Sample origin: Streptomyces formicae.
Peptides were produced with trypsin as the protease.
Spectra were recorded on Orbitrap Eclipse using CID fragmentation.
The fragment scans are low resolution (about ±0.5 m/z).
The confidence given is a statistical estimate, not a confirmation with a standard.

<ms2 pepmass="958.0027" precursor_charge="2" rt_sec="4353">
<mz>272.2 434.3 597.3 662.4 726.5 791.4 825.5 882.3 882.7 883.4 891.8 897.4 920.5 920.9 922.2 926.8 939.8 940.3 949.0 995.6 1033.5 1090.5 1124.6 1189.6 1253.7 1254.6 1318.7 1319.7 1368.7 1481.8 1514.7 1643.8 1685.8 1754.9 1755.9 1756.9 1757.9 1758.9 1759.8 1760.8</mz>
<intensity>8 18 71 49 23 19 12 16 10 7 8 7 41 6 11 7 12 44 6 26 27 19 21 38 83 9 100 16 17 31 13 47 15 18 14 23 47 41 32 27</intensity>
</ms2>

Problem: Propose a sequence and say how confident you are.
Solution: (+304.21)-ELDEELGVEPVEPR, probability 99%

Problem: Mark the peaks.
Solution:
y2	272.2
y5	597.3
y6	726.5
y7	825.5
y8	882.3
y9	995.6
y10	1124.6
y11	1253.7
y12	1368.7
y13	1481.8
b1	434.3
b3	662.4
b4	791.4
b5	920.5
b6	1033.5
b7	1090.5
b8	1189.6
b9	1318.7
b11	1514.7
b12	1643.8
p-H2O++	949.0
y11 isotope	1254.6
b9 isotope	1319.7

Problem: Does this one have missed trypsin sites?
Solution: Missed cleavages: none.